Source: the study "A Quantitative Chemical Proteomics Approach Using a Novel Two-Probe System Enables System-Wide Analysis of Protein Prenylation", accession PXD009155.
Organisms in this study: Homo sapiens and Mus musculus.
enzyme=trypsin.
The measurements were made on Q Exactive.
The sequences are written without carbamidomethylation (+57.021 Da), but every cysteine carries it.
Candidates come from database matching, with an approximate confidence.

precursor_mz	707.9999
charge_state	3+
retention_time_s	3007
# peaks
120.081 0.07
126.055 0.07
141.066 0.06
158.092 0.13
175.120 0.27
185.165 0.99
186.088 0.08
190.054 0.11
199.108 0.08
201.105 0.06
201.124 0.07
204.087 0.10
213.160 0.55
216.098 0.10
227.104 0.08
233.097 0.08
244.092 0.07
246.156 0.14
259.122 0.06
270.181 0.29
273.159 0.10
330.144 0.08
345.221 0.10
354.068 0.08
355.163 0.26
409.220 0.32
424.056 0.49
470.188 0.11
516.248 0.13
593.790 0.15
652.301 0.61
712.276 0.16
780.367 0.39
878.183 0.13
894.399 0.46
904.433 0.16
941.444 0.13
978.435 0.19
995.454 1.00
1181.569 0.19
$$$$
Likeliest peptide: LVGMDPEQASVTNQNEYAR - very strong
Mods: none
Formula: C88H140N26O33S
Mass error: -0.9 ppm
Share of listed intensity explained: 75%
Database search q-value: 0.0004
Measured neutral mass: 2120.978 Da
Fragment annotation: {"y1-NH3": 158.09, "y1": 175.12, "a2": 185.17, "int PE-CO": 199.11, "int VT": 201.12, "b2": 213.16, "int TN": 216.10, "int PE": 227.10, "int NE": 244.09, "y2": 246.16, "b3": 270.18, "int PEQ": 355.16, "y3": 409.22, "int DPEQ": 470.19, "b5": 516.25, "y5": 652.30, "y6": 780.37, "y7": 894.40, "b9": 941.44, "y8-NH3": 978.44, "y8": 995.45, "y10": 1181.57}